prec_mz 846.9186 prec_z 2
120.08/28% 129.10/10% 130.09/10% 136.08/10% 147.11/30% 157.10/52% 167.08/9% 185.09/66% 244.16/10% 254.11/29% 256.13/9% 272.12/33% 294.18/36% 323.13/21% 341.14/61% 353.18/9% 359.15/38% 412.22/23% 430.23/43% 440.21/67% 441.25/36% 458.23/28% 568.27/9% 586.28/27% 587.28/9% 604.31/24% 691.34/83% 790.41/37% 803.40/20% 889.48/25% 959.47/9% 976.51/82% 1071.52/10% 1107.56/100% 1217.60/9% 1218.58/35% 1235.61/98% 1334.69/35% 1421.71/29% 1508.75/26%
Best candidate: SPSSVQMSVVSYFFK
ID confidence: 99%
Lower-ranked matches: n/a
Mods: none | Theoretical neutral mass: 1691.8229 Da | Explained intensity: 94% | Backbone bonds with an ion: 14 of 14 | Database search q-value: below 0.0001 | Source protein: Thioredoxin-related transmembrane protein 1 (NEZAVI_LOCUS230, A0A9P0H1C7) | Position in protein: 139-153 | Protein's organism: Nezara viridula | Residues whose order the peaks leave open: none
Ion assignments: 147.11 y1, 294.18 y2, 441.25 y3, 604.31 y4, 691.34 y5, 790.41 y6, 889.48 y7, 976.51 y8, 1107.56 y9, 1235.61 y10, 1334.69 y11, 1421.71 y12, 1508.75 y13, 803.40 y14^2, 185.09 b2, 272.12 b3, 359.15 b4, 458.23 b5, 586.28 b6, 129.10 y1-H2O, 130.09 y1-NH3, 587.28 y4-NH3, 1217.60 y10-H2O, 1218.58 y10-NH3, 167.08 b2-H2O, 254.11 b3-H2O, 341.14 b4-H2O, 440.21 b5-H2O, 568.27 b6-H2O, 1071.52 b11-H2O, 157.10 a2, 430.23 a5, 120.08 imm F, 136.08 imm Y

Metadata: Source species: Nezara viridula. Sample details: material: salivary glands; sex and stage: mature female; extract: soluble protein extract, trypsin digest. Proteolytic enzyme: trypsin. Acquisition was done on Q Exactive Plus.